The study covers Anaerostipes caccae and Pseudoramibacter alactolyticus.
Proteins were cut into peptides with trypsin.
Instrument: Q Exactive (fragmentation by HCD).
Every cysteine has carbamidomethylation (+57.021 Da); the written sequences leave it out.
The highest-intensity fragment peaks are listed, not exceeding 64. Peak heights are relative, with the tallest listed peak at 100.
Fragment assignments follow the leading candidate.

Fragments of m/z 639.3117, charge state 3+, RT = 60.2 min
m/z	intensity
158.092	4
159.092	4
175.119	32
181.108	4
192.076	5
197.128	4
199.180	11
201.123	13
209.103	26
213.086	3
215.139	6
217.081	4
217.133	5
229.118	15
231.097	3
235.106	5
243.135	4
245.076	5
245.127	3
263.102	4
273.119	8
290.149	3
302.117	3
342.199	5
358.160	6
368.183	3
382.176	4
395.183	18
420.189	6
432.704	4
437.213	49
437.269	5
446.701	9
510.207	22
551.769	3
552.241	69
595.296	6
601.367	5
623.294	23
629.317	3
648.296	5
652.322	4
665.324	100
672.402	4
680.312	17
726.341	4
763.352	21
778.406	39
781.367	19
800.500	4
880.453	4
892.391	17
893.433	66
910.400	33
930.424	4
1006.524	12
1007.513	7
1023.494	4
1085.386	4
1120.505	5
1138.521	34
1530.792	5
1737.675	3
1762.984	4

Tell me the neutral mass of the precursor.
From (m/z − 1.00728) × 3 we get 1914.913 Da.

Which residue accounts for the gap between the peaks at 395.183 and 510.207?
The separation is 115.024, consistent with aspartate (D) at residue mass 115.027.

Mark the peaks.
m/z 175.12: y1
m/z 290.15: y2
m/z 437.21: y3
m/z 552.24: y4
m/z 665.32: y5
m/z 778.41: y6
m/z 893.43: y7
m/z 1006.52: y8
m/z 209.10: b2
m/z 395.18: b3
m/z 510.21: b4
m/z 623.29: b5
m/z 680.31: b6
m/z 781.37: b7
m/z 910.40: b8
m/z 1023.49: b9
m/z 1138.52: b10
m/z 158.09: y1-NH3
m/z 273.12: y2-NH3
m/z 420.19: y3-NH3
m/z 648.30: y5-NH3
m/z 763.35: b7-H2O
m/z 382.18: b7-H2O²⁺
m/z 892.39: b8-H2O
m/z 446.70: b8-H2O²⁺
m/z 1120.51: b10-H2O
m/z 181.11: a2
m/z 595.30: a5
m/z 652.32: a6
m/z 201.12: DL-CO internal
m/z 213.09: TE-H2O internal
m/z 215.14: EL-CO internal
m/z 229.12: DL internal
m/z 231.10: TE internal
m/z 235.11: DF-CO internal
m/z 243.14: EL internal
m/z 263.10: DF internal
m/z 358.16: ELD internal
m/z 159.09: W immonium

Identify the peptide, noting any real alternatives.
AHWDLGTELDILDFDR
P(correct): 0.99